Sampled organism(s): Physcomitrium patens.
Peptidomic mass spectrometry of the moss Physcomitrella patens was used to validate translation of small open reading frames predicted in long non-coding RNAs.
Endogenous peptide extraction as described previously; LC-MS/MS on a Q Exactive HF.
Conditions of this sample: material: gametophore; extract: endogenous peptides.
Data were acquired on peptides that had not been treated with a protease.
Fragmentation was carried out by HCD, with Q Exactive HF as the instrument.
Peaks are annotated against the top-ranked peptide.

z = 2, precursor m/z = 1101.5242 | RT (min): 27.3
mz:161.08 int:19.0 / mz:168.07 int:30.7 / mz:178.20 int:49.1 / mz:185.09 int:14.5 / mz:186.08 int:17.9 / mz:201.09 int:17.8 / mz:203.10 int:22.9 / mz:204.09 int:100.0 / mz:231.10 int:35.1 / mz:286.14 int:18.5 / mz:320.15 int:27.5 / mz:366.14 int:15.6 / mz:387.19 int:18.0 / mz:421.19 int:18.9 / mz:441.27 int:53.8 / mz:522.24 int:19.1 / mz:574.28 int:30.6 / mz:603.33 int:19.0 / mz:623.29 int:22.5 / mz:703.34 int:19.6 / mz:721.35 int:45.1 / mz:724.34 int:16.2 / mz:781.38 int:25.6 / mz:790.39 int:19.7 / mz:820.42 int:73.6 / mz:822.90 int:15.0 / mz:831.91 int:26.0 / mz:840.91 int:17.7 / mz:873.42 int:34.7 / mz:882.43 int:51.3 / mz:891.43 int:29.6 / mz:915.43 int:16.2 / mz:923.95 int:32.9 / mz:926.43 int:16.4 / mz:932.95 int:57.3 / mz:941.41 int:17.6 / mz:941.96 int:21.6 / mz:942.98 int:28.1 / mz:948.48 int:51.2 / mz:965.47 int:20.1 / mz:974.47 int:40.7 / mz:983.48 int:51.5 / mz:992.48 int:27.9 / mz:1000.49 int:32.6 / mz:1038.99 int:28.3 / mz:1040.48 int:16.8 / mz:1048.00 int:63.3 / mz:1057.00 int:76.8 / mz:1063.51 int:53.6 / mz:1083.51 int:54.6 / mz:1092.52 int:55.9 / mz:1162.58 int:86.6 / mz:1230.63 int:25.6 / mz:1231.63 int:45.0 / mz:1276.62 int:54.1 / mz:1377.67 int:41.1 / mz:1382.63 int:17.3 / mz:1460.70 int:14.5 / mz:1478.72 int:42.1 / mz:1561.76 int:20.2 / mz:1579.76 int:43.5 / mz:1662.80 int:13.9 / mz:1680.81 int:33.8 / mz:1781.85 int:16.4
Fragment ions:
m/z 320.15: y3+
m/z 421.19: y4+
m/z 522.24: y5+
m/z 623.29: y6+
m/z 724.34: y7+
m/z 926.43: y9+
m/z 1040.48: y10+
m/z 1382.63: y13+
m/z 942.98: y17++
m/z 1000.49: y18++
m/z 574.28: b5+
m/z 721.35: b6+
m/z 820.42: b7+
m/z 948.48: b8+
m/z 1063.51: b9+
m/z 1162.58: b10+
m/z 1276.62: b11+
m/z 1377.67: b12+
m/z 1478.72: b13+
m/z 1579.76: b14+
m/z 790.39: b14++
m/z 1680.81: b15+
m/z 840.91: b15++
m/z 1781.85: b16+
m/z 891.43: b16++
m/z 941.96: b17++
m/z 992.48: b18++
m/z 1057.00: b19++
m/z 201.09: y2-H2O+
m/z 703.34: b6-H2O+
m/z 1460.70: b13-H2O+
m/z 1561.76: b14-H2O+
m/z 781.38: b14-H2O++
m/z 1662.80: b15-H2O+
m/z 831.91: b15-H2O++
m/z 882.43: b16-H2O++
m/z 932.95: b17-H2O++
m/z 983.48: b18-H2O++
m/z 1048.00: b19-H2O++
m/z 1092.52: precursor-H2O++
m/z 185.09: internal-TT-H2O
m/z 203.10: internal-TT
m/z 231.10: internal-TE
Shortlist:
  SDDKKFVQDVNTTTTTTTEA: near certain
Mods: none | Precursor error: +0.1 ppm | Explained intensity: 69% | Bonds covered: 17 of 19 | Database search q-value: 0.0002 | Protein's organism: Physcomitrium patens | Neutral mass: 2201.034 Da